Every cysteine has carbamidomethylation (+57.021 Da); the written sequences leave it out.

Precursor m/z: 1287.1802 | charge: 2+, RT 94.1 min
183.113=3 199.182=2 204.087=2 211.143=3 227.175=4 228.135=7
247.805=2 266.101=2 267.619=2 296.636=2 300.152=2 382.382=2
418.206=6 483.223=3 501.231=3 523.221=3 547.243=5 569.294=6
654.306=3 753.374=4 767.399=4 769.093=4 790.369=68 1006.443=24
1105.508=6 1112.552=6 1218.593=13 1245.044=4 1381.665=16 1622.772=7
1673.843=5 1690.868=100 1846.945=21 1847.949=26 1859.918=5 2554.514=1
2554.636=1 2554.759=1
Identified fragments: [(418.206, "y3"), (547.243, "y4"), (790.369, "y7"), (1006.443, "y9"), (1105.508, "y10"), (1218.593, "y11"), (1381.665, "y12"), (1690.868, "y15"), (1846.945, "y17"), (227.175, "b2"), (1673.843, "y15-NH3"), (767.399, "b8-NH3"), (199.182, "a2"), (211.143, "int PL"), (228.135, "int NI"), (1847.949, "y17 13C")]
Top hit: LLEGSNIGVPLVYLVTDGSVENER
Probability correct: 90%
Alternatives: -
PTMs: none
Formula: C113H185N29O39
Monoisotopic mass: 2572.3384 Da
Intensity explained: 81%
Bonds covered: 10 of 23

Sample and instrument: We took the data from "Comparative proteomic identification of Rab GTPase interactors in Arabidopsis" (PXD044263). Organism: Arabidopsis thaliana. The sample: strain: Col-0; material: roots; treatment: naphthyl acetic acid; dose: 5 µM; time: 3 days after treatment (17 days growth); medium: 0.3x Murashige and Skoog, 1% sucrose, liquid; extract: anti-GFP co-immunoprecipitation of crosslinked microsomes. Peptides were generated by digestion with trypsin. The mass spectrometer used for acquisition was Q Exactive.